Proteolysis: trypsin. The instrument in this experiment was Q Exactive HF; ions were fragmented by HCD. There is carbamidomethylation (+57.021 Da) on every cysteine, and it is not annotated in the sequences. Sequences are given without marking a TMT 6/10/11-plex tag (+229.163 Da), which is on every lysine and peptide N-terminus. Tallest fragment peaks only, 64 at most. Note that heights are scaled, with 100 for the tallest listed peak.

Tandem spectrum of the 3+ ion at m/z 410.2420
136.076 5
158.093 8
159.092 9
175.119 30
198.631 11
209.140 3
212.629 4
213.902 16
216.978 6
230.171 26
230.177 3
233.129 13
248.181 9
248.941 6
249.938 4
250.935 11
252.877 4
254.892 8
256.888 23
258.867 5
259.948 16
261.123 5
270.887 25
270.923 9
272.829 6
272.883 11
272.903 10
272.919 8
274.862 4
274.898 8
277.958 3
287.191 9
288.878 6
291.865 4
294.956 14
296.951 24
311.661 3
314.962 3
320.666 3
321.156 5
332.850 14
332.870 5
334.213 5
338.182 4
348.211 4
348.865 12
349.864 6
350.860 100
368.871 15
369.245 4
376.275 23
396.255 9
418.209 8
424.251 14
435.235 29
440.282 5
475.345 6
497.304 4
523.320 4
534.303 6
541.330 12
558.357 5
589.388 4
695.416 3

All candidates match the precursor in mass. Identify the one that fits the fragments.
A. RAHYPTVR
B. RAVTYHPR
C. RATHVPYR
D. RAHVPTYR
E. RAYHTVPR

Candidate C.

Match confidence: near certain
Assignments: y1 at 175.12; y3 at 435.24; intact tag at 230.17; b3-NH3 at 541.33; y1-NH3 at 158.09; y3-NH3 at 418.21; y4 at 534.30; Imm-Y at 136.08; y2-NH3 at 321.16; b2-NH3 at 440.28; b3 at 558.36; y2 at 338.18; b4 2+ at 348.21; b4 at 695.42